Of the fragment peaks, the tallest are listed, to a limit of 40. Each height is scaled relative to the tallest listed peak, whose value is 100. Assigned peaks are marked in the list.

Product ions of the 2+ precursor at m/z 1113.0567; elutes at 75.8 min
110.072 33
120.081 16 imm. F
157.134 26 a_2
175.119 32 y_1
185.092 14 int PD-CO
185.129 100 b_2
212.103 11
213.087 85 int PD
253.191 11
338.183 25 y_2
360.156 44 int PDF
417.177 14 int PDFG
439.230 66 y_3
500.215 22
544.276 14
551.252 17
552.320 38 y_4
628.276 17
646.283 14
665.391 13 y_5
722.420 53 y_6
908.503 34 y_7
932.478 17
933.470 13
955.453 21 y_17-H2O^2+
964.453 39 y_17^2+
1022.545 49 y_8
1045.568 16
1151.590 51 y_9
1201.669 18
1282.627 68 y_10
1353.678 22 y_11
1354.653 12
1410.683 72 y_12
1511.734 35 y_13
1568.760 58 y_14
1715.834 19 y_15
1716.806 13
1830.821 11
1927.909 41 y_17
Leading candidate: IAIPDFGTGAMENWGLITYR
Estimated confidence: 99%
Close rivals: n/a
PTMs: none
Calculated mass: 2224.0987 Da
Mass error: +0.1 ppm
Matched intensity: 81%
Bond coverage: 17 of 19
Source protein: Glutamyl aminopeptidase (ENPEP, Q07075)
Residues: 349-368
Organism: Homo sapiens

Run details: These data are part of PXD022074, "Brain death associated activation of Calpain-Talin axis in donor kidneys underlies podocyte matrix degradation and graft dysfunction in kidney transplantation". The sample analysed here came from Homo sapiens. Enzyme: trypsin. These spectra were measured on Q Exactive HF.